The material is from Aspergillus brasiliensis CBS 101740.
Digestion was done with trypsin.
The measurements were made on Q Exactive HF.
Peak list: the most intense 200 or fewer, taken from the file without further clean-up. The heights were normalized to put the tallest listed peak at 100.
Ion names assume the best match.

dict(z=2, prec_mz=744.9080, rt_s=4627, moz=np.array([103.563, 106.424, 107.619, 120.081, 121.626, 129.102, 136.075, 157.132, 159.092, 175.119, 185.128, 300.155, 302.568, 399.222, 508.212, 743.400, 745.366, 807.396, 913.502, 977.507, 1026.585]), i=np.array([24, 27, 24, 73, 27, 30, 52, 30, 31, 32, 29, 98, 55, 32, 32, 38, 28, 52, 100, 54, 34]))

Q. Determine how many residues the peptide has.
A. 14 amino acid residues.

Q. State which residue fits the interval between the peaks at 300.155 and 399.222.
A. The spacing comes out at 99.067. That corresponds to valine (V), residue mass 99.068.

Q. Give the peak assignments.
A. 175.119: y1 +R, 508.212: y4 +GM(ox)E, 807.396: y7 +SLV, 977.507: y9 +GL, 185.128: b2 +LA, 300.155: b3 +D, 399.222: b4 +V, 743.400: y7-CH4SO, 913.502: y9-CH4SO, 1026.585: y10-CH4SO, 157.132: a2

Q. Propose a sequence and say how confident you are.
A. LADVLGLSLVGM(ox)ER
Certainty: firm

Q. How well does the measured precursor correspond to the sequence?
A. Theoretical m/z = 744.9082, thus error = -0.2 ppm.

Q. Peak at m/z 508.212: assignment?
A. You are looking at y4 at m/z 508.212, which corresponds to the last 4 residues (GMER), charge 1+.

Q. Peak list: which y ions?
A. y1, y4, y7 and y9.